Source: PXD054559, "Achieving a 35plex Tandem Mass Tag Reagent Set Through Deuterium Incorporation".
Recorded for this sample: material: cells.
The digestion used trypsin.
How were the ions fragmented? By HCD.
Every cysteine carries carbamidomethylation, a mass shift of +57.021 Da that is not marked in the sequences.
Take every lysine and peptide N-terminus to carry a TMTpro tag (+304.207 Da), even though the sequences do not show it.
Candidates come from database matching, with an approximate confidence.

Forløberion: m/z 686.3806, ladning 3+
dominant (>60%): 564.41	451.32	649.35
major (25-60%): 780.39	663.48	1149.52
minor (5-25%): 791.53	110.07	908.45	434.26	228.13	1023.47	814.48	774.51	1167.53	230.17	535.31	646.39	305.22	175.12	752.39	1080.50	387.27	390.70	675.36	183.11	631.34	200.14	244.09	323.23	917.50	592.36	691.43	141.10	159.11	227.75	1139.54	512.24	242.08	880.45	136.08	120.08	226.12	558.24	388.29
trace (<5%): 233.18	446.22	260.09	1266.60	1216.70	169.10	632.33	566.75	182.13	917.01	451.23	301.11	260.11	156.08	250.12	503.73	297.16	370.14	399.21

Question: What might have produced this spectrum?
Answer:
1. ETNMQDGSVQVIK: confident, 99%

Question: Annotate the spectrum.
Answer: 200.14: int VQ-CO, 228.13: int VQ, 242.08: int DGS-H2O, 244.09: int QD, 260.09: int DGS, 260.11: int MQ, 301.11: int QDG, 305.22: tag ion, 434.26: b1, 451.32: y1, 535.31: b2, 564.41: y2, 631.34: b3-H2O, 632.33: b3-NH3, 649.35: b3, 663.48: y3, 752.39: a4, 774.51: y4-NH3, 780.39: b4, 791.53: y4, 880.45: a5, 908.45: b5, 1023.47: b6, 1080.50: b7, 1139.54: a8, 1149.52: b8-H2O, 1167.53: b8, 1266.60: b9

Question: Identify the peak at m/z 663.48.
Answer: That's y3 at m/z 663.48, in other words the last 3 residues (VIK), charge 1+.

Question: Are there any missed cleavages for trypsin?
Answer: The peptide contains none.

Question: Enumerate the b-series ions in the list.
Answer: b1, b2, b3, b4, b5, b6, b7, b8 and b9.